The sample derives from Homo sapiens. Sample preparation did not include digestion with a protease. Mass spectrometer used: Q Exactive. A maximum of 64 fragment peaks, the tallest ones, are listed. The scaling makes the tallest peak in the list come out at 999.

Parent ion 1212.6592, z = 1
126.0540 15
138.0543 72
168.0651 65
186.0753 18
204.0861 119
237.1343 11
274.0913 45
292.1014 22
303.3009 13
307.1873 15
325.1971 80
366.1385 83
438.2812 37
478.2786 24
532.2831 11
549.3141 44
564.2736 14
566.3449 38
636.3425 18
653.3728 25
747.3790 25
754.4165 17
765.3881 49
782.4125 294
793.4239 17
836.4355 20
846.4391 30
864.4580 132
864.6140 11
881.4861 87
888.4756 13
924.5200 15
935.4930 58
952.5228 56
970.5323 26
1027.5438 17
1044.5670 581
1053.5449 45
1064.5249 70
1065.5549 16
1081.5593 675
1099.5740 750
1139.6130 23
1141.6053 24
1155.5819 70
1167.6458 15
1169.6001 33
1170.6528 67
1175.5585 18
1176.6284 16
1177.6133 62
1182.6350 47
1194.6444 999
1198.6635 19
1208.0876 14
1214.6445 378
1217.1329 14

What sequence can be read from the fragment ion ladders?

The uncharged mass of the precursor at m/z 1212.6592 (1+) is 1211.652 Da.

y-ion series, C-terminus onward, starting at 19.018 (water plus a proton):
y? 888.4756: +869.4578 = an unresolved gap
y? 1044.5670: +156.0914 = R
y? 1141.6053: +97.0383 = P
From: last y ion; to: whole peptide (MH+); difference: 71.05 = A

Starting from a proton (1.007), the b series reads from the N-terminus:
b? 325.1971: +324.1898 = an unresolved gap
b? 438.2812: +113.0841 = L/I
b? 566.3449: +128.0637 = Q
b? 653.3728: +87.0279 = S
b? 782.4125: +129.0397 = E
b? 881.4861: +99.0736 = V
b? 952.5228: +71.0367 = A
b? 1081.5593: +129.0365 = E
Delta mass, final b ion to full peptide (MH+ minus water): 113.09 = L/I

The sequence assigned to this spectrum is APRLQSEVAEL, and its computed mass is 1211.651 Da. The ladders do not distinguish L from I.

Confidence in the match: firm
Ions assigned: y8 at 888.48 | y9 at 1044.57 | y10 at 1141.61 | b3 at 325.20 | b4 at 438.28 | b5 at 566.34 | b6 at 653.37 | b7 at 782.41 | b8 at 881.49 | b9 at 952.52 | b10 at 1081.56 | y9-NH3 at 1027.54 | b5-NH3 at 549.31 | b6-NH3 at 636.34 | b7-NH3 at 765.39 | b8-NH3 at 864.46 | b9-NH3 at 935.49 | b10-NH3 at 1064.52 | a7 at 754.42 | a9 at 924.52 | p-H2O at 1194.64